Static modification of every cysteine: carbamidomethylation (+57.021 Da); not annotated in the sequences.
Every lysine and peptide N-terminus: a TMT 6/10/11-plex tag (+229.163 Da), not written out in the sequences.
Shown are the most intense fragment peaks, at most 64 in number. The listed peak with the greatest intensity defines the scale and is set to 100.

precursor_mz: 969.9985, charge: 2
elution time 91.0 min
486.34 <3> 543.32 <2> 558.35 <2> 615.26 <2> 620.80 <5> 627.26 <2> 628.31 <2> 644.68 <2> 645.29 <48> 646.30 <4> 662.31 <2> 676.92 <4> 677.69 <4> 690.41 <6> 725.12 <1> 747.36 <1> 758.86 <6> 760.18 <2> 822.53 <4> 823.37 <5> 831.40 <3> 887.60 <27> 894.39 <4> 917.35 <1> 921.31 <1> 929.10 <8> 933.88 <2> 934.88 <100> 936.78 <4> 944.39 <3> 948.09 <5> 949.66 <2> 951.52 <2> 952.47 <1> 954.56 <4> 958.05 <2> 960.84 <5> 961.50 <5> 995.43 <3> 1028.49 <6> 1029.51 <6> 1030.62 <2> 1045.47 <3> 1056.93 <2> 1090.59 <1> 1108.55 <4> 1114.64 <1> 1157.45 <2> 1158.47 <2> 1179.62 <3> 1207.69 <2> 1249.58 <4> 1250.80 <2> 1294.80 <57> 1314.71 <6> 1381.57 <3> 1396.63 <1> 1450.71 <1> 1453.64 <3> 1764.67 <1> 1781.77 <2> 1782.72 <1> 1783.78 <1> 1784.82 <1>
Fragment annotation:
645.29 → y6+
760.18 → y7+
831.40 → y8+
944.39 → y9+
1045.47 → y10+
1249.58 → y12+
1453.64 → y14+
486.34 → b3+
543.32 → b4+
690.41 → b5+
747.36 → b6+
894.39 → b7+
995.43 → b8+
1108.55 → b9+
1179.62 → b10+
1294.80 → b11+
1381.57 → b12+
1028.49 → y10-NH3+
1090.59 → b9-H2O+
646.30 → y6+ iso1
Matches:
1) GAQGFGFTIADSPTGQR [confident, 99%]
Modified residues: only the fixed ones
Formula: C82[13C]4H132N23[15N]O27
Theoretical neutral mass: 1937.9798 Da
Precursor mass error: +1.3 ppm
Matched intensity: 40%
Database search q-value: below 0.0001
Precursor neutral mass: 1937.982 Da
Residues the ladder does not order: G1-Q3, P13-R17

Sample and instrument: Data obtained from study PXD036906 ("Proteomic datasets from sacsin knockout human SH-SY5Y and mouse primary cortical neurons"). The sample under study is from Mus musculus. The proteins were cleaved with trypsin. Tandem mass spectra were obtained by CID. Fragment tolerance: 0.5 m/z.